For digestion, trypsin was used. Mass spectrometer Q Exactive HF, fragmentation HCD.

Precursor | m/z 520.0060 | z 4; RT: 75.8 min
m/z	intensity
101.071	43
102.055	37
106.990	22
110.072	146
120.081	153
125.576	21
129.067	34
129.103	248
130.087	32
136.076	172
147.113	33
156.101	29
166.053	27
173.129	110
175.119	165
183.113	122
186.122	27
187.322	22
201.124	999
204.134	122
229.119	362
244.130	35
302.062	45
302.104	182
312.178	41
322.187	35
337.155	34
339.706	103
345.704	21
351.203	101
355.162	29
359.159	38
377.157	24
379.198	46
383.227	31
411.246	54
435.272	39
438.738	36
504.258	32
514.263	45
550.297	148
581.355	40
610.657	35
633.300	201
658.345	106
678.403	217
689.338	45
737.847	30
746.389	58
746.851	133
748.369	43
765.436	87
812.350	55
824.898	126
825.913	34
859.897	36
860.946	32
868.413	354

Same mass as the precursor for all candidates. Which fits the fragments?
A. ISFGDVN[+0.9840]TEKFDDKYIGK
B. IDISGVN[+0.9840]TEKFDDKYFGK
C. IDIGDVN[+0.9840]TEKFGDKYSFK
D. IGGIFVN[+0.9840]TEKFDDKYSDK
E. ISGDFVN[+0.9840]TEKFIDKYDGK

Answer: B
Series b and y, matched ions: 3 for A, 10 for B, 3 for C, 1 for D and 3 for E.

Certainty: 0.98
Peak assignments: a2 at 201.124, b2 at 229.119, y15++ at 868.413, y1-H2O at 129.103, immonium Y at 136.076, immonium F at 120.081, y12++ at 746.851, y14++ at 824.898, y2 at 204.134, y3 at 351.203, y6++ at 379.198, y11++ at 689.338, y4 at 514.263, immonium E at 102.055, y15-NH3++ at 859.897, internal-DK at 244.130, y1 at 147.113, y1-NH3 at 130.087, y12-H2O++ at 737.847, y2-H2O at 186.122